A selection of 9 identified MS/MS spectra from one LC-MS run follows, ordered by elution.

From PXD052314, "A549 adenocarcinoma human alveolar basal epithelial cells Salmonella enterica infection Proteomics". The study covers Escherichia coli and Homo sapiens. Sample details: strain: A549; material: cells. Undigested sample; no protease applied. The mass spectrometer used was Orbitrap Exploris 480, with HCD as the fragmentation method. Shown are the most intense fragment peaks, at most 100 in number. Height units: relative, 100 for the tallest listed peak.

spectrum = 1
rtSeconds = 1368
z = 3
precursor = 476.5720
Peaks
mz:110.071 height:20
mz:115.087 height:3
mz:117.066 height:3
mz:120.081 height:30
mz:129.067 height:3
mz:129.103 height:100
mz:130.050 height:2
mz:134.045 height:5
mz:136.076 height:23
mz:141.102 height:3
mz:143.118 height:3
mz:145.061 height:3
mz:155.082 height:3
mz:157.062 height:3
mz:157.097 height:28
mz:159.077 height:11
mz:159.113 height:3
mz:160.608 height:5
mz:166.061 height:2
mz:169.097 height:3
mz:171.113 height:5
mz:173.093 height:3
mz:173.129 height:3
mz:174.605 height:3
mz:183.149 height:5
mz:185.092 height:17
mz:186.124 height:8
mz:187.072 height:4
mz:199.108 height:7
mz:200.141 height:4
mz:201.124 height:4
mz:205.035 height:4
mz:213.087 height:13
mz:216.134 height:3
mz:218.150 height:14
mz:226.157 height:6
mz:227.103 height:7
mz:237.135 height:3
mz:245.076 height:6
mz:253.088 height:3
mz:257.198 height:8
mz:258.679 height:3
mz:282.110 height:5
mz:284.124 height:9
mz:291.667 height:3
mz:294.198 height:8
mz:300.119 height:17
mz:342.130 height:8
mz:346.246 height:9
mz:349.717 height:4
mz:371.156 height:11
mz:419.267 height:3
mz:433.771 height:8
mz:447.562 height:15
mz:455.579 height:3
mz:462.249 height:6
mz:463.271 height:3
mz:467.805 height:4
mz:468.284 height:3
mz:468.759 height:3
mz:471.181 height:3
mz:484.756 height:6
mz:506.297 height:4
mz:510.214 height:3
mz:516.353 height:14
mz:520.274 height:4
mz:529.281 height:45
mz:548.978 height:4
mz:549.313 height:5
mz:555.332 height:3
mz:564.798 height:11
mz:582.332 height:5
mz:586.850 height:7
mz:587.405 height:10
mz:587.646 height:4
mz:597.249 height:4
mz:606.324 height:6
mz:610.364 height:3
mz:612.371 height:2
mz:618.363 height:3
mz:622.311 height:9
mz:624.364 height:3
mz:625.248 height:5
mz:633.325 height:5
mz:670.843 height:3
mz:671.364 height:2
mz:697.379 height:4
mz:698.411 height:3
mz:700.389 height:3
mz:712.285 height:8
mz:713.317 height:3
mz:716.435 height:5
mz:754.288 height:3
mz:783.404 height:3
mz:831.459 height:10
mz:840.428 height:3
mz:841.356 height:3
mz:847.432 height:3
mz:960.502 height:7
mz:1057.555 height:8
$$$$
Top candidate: SPDAPEDEAGIKKA
Est. probability: 99%
Lower-ranked matches: nothing close
Precursor mass error: +0.1 ppm | Precursor neutral mass: 1426.694 Da | Residues the ladder does not order: G10-I11, K13-A14
Peak labels: {"y2 +KA": 218.15, "y3 +K": 346.25, "y5 +GI": 516.35, "y5^2": 258.68, "y6^2 +A": 294.20, "y7 +E": 716.44, "y8 +D": 831.46, "y9 +E": 960.50, "y10 +P": 1057.56, "y10^2": 529.28, "y11^2 +A": 564.80, "y12^2 +D": 622.31, "y13^2 +P": 670.84, "y13^3": 447.56, "b2 +SP": 185.09, "b3 +D": 300.12, "b4 +A": 371.16, "b6 +PE": 597.25, "b7 +D": 712.29, "y2-H2O": 200.14, "y2-NH3": 201.12, "y7-H2O^2": 349.72, "y10-H2O^2": 520.27, "b3-H2O": 282.11, "a2": 157.10, "internal PDA": 284.12, "internal PED": 342.13, "internal PDAPED": 625.25}

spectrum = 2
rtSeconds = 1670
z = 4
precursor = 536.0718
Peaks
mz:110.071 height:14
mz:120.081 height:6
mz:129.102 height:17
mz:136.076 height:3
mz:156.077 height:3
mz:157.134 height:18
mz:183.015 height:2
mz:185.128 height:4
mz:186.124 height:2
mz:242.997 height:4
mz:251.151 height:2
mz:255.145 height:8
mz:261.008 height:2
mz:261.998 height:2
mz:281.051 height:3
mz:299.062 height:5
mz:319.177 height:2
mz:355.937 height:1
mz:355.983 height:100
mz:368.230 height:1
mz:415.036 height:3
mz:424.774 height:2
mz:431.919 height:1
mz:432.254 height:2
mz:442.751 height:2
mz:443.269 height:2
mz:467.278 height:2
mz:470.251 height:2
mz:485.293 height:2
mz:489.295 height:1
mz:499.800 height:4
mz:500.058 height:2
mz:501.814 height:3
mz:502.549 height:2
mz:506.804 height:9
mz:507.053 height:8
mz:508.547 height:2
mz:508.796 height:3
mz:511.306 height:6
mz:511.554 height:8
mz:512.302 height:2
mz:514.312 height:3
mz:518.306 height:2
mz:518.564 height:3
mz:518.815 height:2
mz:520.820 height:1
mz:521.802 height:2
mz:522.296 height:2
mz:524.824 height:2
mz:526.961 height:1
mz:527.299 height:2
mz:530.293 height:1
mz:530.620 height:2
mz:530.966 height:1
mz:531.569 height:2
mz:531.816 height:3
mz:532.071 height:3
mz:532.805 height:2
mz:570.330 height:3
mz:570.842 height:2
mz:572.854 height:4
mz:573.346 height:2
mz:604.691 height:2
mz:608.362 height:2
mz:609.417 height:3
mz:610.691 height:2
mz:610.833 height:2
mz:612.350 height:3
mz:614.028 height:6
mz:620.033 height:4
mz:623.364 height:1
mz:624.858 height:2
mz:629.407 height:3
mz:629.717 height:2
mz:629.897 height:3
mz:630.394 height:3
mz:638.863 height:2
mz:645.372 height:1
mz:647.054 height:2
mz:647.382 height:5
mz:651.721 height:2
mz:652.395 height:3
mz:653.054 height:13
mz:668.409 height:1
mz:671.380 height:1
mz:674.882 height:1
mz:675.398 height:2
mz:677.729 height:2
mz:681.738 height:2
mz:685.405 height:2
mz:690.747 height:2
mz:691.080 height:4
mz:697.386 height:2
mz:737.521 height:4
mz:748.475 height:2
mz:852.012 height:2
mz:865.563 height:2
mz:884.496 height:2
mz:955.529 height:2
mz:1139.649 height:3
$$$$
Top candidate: ALKRAQSELAAHQKKILHV
Est. probability: 99%
Lower-ranked matches: nothing close
Precursor mass error: -0.6 ppm | Precursor neutral mass: 2140.258 Da | Residues the ladder does not order: K3-E8, Q13-I16
Peak labels: {"y2 +HV": 255.15, "y3 +L": 368.23, "y7": 865.56, "y8^2 +H": 501.81, "y10^2 +AA": 572.85, "y17^3": 653.05, "y18^3 +L": 690.75, "b2 +AL": 185.13, "b8": 884.50, "b8^2": 442.75, "b11 +LAA": 1139.65, "b11^2": 570.33, "b12^2 +H": 638.86, "b17^3": 629.72, "b18^3 +H": 675.40, "y7-NH3^2": 424.77, "y12-NH3^2": 685.41, "a2": 157.13, "parent-H2O^4": 531.57, "parent-NH3^4": 531.82, "imm. H": 110.07, "parent-NH3^4+i": 532.07, "y18^3+i": 691.08}

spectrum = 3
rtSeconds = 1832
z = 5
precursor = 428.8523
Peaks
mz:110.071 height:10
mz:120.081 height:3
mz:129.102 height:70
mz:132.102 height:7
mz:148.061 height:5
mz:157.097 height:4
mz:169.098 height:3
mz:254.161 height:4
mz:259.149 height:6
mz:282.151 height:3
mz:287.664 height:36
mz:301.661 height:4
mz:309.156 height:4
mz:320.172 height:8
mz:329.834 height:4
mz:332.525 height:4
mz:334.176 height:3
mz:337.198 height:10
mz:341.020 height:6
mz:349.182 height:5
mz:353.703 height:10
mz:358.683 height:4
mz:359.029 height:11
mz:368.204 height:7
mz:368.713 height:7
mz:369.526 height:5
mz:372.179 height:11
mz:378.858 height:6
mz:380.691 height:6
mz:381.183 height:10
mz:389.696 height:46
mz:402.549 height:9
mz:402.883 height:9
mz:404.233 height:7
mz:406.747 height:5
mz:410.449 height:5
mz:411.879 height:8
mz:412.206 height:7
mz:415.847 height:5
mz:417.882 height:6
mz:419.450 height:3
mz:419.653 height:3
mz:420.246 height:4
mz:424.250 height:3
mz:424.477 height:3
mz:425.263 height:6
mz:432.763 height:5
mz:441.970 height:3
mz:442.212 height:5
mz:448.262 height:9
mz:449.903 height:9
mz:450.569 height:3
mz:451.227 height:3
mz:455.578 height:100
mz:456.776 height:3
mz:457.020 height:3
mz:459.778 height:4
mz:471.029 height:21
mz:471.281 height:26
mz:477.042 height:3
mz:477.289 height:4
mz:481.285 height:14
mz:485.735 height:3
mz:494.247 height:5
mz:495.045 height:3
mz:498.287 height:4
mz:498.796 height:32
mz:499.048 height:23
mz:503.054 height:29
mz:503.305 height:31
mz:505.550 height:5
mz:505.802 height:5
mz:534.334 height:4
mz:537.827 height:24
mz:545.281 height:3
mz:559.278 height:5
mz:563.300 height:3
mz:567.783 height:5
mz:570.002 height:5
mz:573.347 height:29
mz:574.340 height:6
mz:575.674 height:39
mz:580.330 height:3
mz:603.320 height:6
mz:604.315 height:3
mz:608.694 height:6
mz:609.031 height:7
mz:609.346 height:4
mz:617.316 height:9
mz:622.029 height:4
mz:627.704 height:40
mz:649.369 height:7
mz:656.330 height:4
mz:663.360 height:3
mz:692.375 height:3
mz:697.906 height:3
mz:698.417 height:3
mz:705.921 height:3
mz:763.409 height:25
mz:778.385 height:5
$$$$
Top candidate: MKGVGTRHKALIRIMVSRS
Est. probability: 99%
Lower-ranked matches: nothing close
Precursor mass error: +0.3 ppm | Precursor neutral mass: 2139.225 Da | Residues the ladder does not order: M1-K2, G5-R7, I12-R13, I14-V16, S17-S19
Peak labels: {"y3 +SRS": 349.18, "y6 +IMV": 692.38, "y8^2 +IR": 481.29, "y9^2 +L": 537.83, "y10^2 +A": 573.35, "y11^3 +K": 425.26, "y12^2 +H": 705.92, "y15^3 +GTR": 575.67, "y16^3 +V": 608.69, "y17^3 +G": 627.70, "b9^2": 498.29, "b9^3": 332.53, "imm. H": 110.07, "y16^3+i": 609.03}
Looks chimeric with: RYKSQDPRNPHNDRFVL/5 at m/z 429.22, with y1 132.10, b2 320.17, y5 649.37, b5 663.36, y6 763.41, b6 778.39

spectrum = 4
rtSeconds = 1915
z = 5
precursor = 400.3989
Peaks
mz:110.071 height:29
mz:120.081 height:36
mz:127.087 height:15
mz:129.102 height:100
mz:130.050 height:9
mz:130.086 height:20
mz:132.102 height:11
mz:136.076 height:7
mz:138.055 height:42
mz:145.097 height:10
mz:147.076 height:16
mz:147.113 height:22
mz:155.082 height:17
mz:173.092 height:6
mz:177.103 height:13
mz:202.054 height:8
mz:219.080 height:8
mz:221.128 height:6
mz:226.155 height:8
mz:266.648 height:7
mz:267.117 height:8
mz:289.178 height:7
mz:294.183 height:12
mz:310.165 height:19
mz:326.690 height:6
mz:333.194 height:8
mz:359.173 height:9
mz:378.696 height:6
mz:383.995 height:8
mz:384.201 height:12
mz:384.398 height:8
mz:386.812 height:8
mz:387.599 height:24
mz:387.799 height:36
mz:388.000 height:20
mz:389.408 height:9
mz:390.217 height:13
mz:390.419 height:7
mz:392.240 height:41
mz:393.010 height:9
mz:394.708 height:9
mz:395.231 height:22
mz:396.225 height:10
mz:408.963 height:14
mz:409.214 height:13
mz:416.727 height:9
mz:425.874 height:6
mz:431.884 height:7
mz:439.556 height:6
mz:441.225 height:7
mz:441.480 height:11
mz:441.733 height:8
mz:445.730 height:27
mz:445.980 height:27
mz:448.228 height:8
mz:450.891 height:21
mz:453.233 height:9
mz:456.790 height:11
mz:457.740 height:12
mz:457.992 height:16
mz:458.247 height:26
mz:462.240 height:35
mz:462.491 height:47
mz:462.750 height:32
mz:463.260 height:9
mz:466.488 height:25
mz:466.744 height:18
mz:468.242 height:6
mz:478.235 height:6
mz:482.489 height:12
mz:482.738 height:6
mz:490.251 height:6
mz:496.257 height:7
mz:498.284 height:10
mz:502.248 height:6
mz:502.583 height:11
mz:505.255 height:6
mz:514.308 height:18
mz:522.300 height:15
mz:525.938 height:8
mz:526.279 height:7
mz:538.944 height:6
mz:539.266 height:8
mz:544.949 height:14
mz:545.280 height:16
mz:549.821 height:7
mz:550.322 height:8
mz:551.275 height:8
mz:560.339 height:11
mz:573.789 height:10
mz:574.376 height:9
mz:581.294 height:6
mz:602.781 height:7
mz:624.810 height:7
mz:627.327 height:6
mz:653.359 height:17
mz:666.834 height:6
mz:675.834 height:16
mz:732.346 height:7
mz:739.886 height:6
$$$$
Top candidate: AM(+15.99)FGPKGFGRGGAESHTFK
Est. probability: 99%
Lower-ranked matches: nothing close
Precursor mass error: +0.2 ppm | Precursor neutral mass: 1996.958 Da | Residues the ladder does not order: A1-M2, R10-E14
Peak labels: {"y1 +K": 147.11, "y2 +F": 294.18, "y3 +T": 395.23, "y4^2 +H": 266.65, "y5^2 +S": 310.17, "y10^2": 545.28, "y11^2 +G": 573.79, "y12^3 +F": 431.88, "y13^2 +G": 675.83, "y13^3": 450.89, "y14^2 +K": 739.89, "y15^3 +P": 525.94, "y16^3 +G": 544.95, "b2 +AM(+15.99)": 219.08, "y1-H2O": 129.10, "y1-NH3": 130.09, "y13-H2O^2": 666.83, "b2-CH4SO": 155.08, "b4-CH4SO": 359.17, "b12-H2O^2": 581.29, "parent-CH4SO^5": 387.60, "internal KGF": 333.19, "internal KGFG": 390.22, "imm. H": 110.07, "imm. F": 120.08, "parent-CH4SO^5+i": 387.80, "parent-CH4SO^5+2i": 388.00}

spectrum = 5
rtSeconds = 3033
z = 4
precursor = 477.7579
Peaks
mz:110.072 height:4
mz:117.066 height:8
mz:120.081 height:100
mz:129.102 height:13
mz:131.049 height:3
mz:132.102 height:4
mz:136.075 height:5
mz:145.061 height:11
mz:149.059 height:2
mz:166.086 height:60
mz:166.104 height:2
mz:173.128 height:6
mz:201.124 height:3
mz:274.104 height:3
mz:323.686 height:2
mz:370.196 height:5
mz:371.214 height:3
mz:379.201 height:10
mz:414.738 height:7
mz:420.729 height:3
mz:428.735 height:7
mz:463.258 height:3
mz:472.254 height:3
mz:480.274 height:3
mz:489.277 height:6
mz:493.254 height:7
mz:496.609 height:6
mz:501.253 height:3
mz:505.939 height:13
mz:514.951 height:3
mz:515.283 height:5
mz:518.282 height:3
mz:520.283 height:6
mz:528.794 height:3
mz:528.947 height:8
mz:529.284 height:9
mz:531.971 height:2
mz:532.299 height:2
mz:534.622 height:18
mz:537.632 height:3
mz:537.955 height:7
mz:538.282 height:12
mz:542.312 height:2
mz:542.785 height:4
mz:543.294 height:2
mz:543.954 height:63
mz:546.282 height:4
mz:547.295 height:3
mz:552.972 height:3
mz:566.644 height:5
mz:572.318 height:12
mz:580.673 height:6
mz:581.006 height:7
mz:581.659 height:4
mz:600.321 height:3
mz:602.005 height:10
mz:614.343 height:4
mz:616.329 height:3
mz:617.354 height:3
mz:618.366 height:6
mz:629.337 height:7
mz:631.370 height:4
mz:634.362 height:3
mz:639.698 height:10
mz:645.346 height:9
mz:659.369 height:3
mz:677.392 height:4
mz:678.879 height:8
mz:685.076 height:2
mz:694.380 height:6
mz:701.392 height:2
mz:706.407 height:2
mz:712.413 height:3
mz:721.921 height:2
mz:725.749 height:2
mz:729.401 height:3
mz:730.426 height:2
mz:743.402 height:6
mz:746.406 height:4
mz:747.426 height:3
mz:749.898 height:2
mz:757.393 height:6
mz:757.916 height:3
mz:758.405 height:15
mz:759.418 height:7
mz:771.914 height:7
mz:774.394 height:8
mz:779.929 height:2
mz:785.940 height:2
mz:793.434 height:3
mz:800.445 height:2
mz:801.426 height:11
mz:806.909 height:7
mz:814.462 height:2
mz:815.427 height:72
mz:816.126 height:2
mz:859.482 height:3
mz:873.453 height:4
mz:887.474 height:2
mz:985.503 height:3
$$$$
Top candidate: SGEARKQVEVFRQNLF
Est. probability: 99%
Lower-ranked matches: nothing close
Precursor mass error: +0.6 ppm | Precursor neutral mass: 1907.002 Da | Residues the ladder does not order: S1-G2, A4-K6
Peak labels: {"y1 +F": 166.09, "b2 +SG": 145.06, "b3 +E": 274.10, "b6 +ARK": 629.34, "b7 +Q": 757.39, "b7^2": 379.20, "b8^2 +V": 428.74, "b9 +E": 985.50, "b9^2": 493.25, "b10^2 +V": 542.79, "b11^2 +F": 616.33, "b12^2 +R": 694.38, "b12^3": 463.26, "b13^2 +Q": 758.41, "b13^3": 505.94, "b14^2 +N": 815.43, "b14^3": 543.95, "b7-H2O^2": 370.20, "b13-NH3^2": 749.90, "b14-NH3^2": 806.91, "a2": 117.07, "a7": 729.40, "internal FRQN": 546.28, "imm. F": 120.08}

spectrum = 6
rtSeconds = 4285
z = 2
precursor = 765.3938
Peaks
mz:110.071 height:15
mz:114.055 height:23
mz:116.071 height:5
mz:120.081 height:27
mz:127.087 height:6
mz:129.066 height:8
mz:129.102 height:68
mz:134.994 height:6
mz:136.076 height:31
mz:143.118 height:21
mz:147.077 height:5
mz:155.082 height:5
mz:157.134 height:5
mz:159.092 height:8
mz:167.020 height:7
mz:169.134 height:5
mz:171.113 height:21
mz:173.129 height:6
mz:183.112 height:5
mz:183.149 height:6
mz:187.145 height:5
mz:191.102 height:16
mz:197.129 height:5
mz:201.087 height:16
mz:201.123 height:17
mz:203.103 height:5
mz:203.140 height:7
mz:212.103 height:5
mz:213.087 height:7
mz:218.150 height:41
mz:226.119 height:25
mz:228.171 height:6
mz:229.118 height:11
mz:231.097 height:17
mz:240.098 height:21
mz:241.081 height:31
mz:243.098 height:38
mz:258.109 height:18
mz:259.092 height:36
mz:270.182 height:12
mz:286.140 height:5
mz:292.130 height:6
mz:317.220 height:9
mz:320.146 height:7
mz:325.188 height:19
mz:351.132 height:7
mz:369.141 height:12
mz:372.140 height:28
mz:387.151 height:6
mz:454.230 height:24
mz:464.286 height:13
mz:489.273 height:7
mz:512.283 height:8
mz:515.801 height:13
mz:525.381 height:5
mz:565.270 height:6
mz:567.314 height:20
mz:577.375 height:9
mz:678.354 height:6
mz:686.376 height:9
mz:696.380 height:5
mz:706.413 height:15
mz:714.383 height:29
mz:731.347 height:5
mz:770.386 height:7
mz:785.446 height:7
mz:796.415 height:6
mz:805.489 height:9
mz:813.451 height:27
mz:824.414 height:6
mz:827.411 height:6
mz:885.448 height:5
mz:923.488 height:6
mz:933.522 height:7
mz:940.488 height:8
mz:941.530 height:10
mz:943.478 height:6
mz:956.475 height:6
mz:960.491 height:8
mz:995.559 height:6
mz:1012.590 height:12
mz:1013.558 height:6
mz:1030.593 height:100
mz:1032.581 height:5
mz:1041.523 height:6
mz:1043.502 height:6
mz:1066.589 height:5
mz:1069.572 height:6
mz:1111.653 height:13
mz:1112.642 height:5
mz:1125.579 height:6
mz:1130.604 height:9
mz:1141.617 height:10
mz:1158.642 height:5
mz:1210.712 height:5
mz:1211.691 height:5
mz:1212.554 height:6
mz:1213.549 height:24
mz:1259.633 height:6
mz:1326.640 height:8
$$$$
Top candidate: (+42.01)-AEEQPQVELFVKA
Est. probability: 99%
Lower-ranked matches: nothing close
Precursor mass error: -2.8 ppm | Precursor neutral mass: 1528.773 Da | Residues the ladder does not order: P5-Q6, K12-A13
Peak labels: {"y2 +KA": 218.15, "y3 +V": 317.22, "y4 +F": 464.29, "y5 +L": 577.38, "y6 +E": 706.41, "y7 +V": 805.49, "y9 +PQ": 1030.59, "y9^2": 515.80, "y10 +Q": 1158.64, "b1 +(+42.01)-A": 114.06, "b2 +E": 243.10, "b3 +E": 372.14, "y2-NH3": 201.12, "y9-H2O": 1012.59, "y9-NH3": 1013.56, "y10-NH3": 1141.62, "internal PQV": 325.19, "internal EEQ-H2O": 369.14, "internal EEQ": 387.15, "internal PQVE": 454.23, "internal VELF": 489.27, "internal PQVEL": 567.31, "internal PQVELF": 714.38, "imm. F": 120.08}
Looks chimeric with: GIVEGLM(+15.99)TTVHAITA/2 at m/z 764.91, with b2 171.11, y2 191.10, b3 270.18, y5 512.28, y8 813.45, y12 1259.63

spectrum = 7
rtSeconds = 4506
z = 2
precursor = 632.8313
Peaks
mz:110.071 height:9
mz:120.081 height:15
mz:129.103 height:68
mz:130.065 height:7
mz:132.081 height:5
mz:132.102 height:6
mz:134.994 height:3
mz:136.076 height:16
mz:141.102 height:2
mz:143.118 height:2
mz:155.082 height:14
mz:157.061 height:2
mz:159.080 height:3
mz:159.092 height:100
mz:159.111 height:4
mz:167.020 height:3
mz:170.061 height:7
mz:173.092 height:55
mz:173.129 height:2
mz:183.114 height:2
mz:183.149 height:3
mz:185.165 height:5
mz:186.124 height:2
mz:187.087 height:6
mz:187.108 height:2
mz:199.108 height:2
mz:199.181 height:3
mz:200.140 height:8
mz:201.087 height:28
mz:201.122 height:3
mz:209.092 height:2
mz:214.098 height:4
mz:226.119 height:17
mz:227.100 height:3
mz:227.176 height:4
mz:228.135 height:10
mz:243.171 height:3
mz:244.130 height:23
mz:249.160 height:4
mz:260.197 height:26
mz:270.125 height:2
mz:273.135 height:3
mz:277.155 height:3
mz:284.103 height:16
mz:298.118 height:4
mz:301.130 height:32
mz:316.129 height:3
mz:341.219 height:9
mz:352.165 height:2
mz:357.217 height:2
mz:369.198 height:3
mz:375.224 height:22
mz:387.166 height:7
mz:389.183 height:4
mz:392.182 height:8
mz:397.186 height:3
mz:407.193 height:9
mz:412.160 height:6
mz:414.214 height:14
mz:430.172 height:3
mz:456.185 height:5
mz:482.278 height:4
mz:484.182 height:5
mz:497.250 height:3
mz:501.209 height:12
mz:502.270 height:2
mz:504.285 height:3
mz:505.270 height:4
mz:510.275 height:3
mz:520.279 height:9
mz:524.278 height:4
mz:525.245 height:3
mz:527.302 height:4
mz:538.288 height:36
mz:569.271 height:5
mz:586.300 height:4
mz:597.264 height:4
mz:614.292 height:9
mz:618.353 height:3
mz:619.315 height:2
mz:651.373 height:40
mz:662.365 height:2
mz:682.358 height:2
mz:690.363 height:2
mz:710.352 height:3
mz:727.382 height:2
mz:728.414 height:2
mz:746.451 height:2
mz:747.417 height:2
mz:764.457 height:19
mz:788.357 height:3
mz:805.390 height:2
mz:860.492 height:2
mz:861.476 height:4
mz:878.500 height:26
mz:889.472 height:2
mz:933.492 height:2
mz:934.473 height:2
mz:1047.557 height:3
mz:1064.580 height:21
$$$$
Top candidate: AEWNILYDKL
Est. probability: 99%
Lower-ranked matches: nothing close
Precursor mass error: -1.5 ppm | Precursor neutral mass: 1263.648 Da | Residues the ladder does not order: A1-E2
Peak labels: {"y1 +L": 132.10, "y2 +K": 260.20, "y3 +D": 375.22, "y4 +Y": 538.29, "y5 +L": 651.37, "y6 +I": 764.46, "y7 +N": 878.50, "y8 +W": 1064.58, "b2 +AE": 201.09, "b3 +W": 387.17, "b4 +N": 501.21, "b5 +I": 614.29, "b6 +L": 727.38, "y2-NH3": 243.17, "y3-H2O": 357.22, "y4-H2O": 520.28, "y6-H2O": 746.45, "y7-H2O": 860.49, "y7-NH3": 861.48, "y8-NH3": 1047.56, "y8-NH3^2": 524.28, "b4-NH3": 484.18, "b5-NH3": 597.26, "b6-NH3": 710.35, "a2": 173.09, "a5": 586.30, "internal IL-CO": 199.18, "internal NI-CO": 200.14, "internal IL": 227.18, "internal NI": 228.14, "internal DK": 244.13, "internal LY-CO": 249.16, "internal WN-CO": 273.14, "internal LY": 277.16, "internal EW-H2O": 298.12, "internal WN": 301.13, "internal EW": 316.13, "internal NIL": 341.22, "internal LYD": 392.18, "internal YDK": 407.19, "internal EWN-H2O": 412.16, "internal WNI": 414.21, "internal EWN": 430.17, "internal NILY": 504.29, "internal ILYD": 505.27, "internal WNIL": 527.30, "imm. Y": 136.08, "imm. W": 159.09}

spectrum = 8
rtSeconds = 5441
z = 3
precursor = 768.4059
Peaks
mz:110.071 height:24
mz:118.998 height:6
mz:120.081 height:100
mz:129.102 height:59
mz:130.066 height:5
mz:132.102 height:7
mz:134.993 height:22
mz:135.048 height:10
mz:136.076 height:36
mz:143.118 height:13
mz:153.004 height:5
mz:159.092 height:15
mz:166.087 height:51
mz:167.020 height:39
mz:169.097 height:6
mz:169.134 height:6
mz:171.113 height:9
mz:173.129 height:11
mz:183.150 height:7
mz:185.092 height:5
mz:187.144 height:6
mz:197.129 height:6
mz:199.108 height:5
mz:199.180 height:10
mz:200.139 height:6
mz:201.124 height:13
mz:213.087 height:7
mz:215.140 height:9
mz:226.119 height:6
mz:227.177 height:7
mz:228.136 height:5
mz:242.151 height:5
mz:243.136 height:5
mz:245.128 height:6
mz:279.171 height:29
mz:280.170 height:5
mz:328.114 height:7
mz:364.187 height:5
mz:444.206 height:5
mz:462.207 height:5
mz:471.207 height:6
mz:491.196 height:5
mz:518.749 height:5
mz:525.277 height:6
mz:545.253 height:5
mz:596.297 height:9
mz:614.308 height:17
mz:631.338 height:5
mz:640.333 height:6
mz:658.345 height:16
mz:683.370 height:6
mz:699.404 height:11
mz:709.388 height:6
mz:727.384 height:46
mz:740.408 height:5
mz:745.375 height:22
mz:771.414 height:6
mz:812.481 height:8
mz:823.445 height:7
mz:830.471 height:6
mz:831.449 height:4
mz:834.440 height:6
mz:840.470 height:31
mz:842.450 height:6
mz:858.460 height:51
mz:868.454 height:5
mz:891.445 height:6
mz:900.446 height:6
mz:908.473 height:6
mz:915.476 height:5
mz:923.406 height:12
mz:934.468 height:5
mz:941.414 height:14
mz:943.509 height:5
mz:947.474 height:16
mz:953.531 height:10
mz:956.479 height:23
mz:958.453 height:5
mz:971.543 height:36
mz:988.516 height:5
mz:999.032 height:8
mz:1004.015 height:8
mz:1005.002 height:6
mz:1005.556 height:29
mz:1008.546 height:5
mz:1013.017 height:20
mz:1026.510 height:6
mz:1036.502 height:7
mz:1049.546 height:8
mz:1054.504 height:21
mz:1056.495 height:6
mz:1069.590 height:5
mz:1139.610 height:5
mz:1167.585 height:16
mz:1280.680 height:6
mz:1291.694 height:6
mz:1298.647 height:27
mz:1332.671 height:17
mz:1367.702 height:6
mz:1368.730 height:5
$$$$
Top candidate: KAEDTISILPDDPRQMTLLF
Est. probability: 99%
Lower-ranked matches: nothing close
Precursor mass error: +3.5 ppm | Precursor neutral mass: 2302.196 Da | Residues the ladder does not order: K1-A2, E3-D4, P10-D12, P13-T17
Peak labels: {"y1 +F": 166.09, "y2 +L": 279.17, "y8": 1005.56, "y11 +PDD": 1332.67, "y14^2 +SIL": 823.45, "b2 +KA": 200.14, "b4 +ED": 444.21, "b5 +T": 545.25, "b6 +I": 658.35, "b7 +S": 745.38, "b8 +I": 858.46, "b9 +L": 971.54, "b12 +PDD": 1298.65, "b17^2": 956.48, "b18^2 +L": 1013.02, "y13-NH3^2": 771.41, "b6-H2O": 640.33, "b7-H2O^2": 364.19, "b9-H2O": 953.53, "b17-H2O^2": 947.47, "b18-H2O^2": 1004.02, "internal PDD": 328.11, "internal PRQMT": 614.31, "imm. F": 120.08}

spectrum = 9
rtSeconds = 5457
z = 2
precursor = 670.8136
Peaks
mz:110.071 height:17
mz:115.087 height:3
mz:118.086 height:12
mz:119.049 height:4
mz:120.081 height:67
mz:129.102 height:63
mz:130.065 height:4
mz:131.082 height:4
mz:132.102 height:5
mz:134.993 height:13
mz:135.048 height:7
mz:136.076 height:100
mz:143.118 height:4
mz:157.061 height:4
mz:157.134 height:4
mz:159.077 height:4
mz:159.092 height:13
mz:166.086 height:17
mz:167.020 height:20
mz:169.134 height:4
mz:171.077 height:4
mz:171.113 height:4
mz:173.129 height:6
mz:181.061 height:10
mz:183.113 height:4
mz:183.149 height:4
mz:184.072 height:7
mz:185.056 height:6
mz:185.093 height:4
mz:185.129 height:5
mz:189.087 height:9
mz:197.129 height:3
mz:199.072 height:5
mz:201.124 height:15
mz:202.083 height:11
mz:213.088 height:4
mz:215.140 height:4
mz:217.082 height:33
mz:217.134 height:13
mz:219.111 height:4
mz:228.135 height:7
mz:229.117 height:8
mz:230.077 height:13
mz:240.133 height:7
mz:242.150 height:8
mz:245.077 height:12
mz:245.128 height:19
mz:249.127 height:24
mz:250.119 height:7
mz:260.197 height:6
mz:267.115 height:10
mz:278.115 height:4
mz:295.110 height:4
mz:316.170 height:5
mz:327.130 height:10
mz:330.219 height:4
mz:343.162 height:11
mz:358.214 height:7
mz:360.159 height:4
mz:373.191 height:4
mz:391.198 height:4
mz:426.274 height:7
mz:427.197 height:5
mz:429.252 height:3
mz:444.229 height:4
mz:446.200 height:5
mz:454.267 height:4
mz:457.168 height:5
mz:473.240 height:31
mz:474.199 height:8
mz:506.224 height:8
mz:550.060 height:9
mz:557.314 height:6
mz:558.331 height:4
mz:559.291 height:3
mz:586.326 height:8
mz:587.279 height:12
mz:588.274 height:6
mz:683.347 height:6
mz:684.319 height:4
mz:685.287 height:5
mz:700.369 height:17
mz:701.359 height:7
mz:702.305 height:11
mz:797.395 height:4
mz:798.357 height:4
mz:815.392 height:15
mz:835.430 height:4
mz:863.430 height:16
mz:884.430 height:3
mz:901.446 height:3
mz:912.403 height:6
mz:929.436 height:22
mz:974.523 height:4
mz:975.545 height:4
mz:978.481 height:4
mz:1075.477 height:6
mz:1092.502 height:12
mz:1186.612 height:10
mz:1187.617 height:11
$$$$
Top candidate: NDPFIDLNYMV
Est. probability: 99%
Lower-ranked matches: nothing close
Precursor mass error: +0.6 ppm | Precursor neutral mass: 1339.613 Da | Residues the ladder does not order: N1-D2
Peak labels: {"y1 +V": 118.09, "y2 +M": 249.13, "b2 +ND": 230.08, "b3 +P": 327.13, "b4 +F": 474.20, "b5 +I": 587.28, "b6 +D": 702.31, "b7 +L": 815.39, "b8 +N": 929.44, "b9 +Y": 1092.50, "b4-NH3": 457.17, "b6-NH3": 685.29, "b8-NH3": 912.40, "b9-NH3": 1075.48, "a2": 202.08, "a4": 446.20, "a5": 559.29, "a8": 901.45, "internal DLN": 343.16, "internal PFI": 358.21, "internal LNY": 391.20, "internal DPFI": 473.24, "internal DLNY": 506.22, "internal PFIDL": 586.33, "internal PFIDLN": 700.37, "imm. F": 120.08, "imm. Y": 136.08}